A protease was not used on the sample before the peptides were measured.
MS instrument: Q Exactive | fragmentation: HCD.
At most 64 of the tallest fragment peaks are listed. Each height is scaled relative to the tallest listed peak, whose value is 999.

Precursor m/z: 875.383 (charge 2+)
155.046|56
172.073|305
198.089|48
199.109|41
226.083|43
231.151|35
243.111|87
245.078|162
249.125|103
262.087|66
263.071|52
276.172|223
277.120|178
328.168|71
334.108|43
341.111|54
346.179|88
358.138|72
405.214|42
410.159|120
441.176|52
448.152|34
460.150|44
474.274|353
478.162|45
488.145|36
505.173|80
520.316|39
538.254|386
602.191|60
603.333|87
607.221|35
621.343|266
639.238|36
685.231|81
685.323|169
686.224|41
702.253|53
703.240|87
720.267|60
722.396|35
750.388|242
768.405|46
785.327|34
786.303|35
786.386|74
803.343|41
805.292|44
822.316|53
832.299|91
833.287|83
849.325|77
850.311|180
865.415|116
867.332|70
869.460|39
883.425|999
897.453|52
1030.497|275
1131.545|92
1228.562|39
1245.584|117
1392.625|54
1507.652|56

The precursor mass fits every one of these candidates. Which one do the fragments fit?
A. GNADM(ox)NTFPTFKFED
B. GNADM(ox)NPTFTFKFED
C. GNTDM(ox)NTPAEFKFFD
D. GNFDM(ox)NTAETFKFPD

A, GNADM(ox)NTFPTFKFED. The matched b and y ions number 15 for A, 11 for B, 1 for C and 3 for D.

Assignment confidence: 99%
Peak assignments: 155.046 = b2-NH3, 172.073 = b2, 199.109 = PT internal, 226.083 = b3-NH3, 243.111 = b3, 245.078 = y2-H2O, 249.125 = TF internal, 262.087 = M(ox)N internal, 263.071 = DM(ox) internal, 276.172 = FK internal, 277.120 = FE internal, 328.168 = TFP-H2O internal, 334.108 = ADM(ox) internal, 341.111 = b4-NH3, 346.179 = TFP internal, 358.138 = b4, 405.214 = KFE internal, 410.159 = y3, 441.176 = b5-CH4SO, 448.152 = NADM(ox) internal, 474.274 = PTFK internal, 478.162 = DM(ox)NT internal, 488.145 = b5-NH3, 505.173 = b5, 538.254 = y4, 602.191 = b6-NH3, 621.343 = PTFKF internal, 685.323 = y5, 702.253 = b7-H2O, 703.240 = b7-NH3, 720.267 = b7, 750.388 = PTFKFE internal, 849.325 = b8-H2O, 850.311 = b8-NH3, 865.415 = y7-H2O, 867.332 = b8, 883.425 = y7, 1030.497 = y8, 1131.545 = y9, 1228.562 = y10-NH3, 1245.584 = y10, 1392.625 = y11, 1507.652 = y12